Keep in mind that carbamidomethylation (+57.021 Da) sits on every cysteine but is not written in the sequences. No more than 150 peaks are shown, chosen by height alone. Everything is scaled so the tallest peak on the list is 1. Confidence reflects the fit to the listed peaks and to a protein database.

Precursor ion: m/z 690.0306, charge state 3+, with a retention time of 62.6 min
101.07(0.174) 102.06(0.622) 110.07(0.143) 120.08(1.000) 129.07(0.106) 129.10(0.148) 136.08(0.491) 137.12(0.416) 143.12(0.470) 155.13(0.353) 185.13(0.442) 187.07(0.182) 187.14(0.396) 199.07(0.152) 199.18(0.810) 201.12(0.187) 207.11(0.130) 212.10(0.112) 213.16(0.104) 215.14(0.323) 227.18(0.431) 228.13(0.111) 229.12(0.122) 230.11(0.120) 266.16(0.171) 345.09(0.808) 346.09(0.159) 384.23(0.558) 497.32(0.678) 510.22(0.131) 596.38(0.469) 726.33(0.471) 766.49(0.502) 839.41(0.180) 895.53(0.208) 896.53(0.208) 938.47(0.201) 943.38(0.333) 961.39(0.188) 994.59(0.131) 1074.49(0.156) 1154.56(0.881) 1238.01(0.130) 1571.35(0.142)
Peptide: LGGTIDDCELVEGLVLTQK(+8.01)
Confidence: firm
PTMs: a heavy SILAC label on K19
Elemental formula: C82[13C]6H150N20[15N]2O32S
Theoretical neutral mass: 2067.0649 Da
Precursor mass error: +2.4 ppm
Explained intensity: 40%
Bonds covered: 9 of 18
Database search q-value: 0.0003
Precursor neutral mass: 2067.070 Da
Order not fixed by the main ion series: L1-G3, T4-E9, G13-L14, T17-Q18
Identified fragments:
imm(Q): 101.07
imm(E): 102.06
y(1)-18: 137.12
a(2): 143.12
y(1): 155.13
b(3): 228.13
y(2)-17: 266.16
y(3): 384.23
y(4): 497.32
y(5): 596.38
y(7): 766.49
y(8): 895.53
y(8) iso1: 896.53
b(9)-18: 943.38
b(9): 961.39
y(9): 994.59
b(10): 1074.49

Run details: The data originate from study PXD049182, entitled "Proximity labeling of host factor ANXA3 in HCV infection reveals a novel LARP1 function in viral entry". The study looks for host proteins near annexin A3 (ANXA3) in hepatitis C virus-infected hepatoma cells, using BioID2 proximity labeling with SILAC quantification. ANXA3-BioID2 or BioID2-only cells, HCV-infected or uninfected, were biotin-labeled. SILAC-labeled Huh7.5 cells, biotin labeling, streptavidin pull-down of mixed light/heavy lysates, SDS-PAGE and in-gel trypsin digestion; nanoAcquity C18 60 min gradient, Q Exactive DDA top15 HCD. Sample details: organism: Homo sapiens; hepatitis C virus; strain: Huh7.5; material: cell lysate streptavidin pull-down; extract: biotinylated proteins, streptavidin enrichment, in-gel trypsin digest. Cleaved with trypsin. Acquisition details: instrument Q Exactive, fragmentation HCD.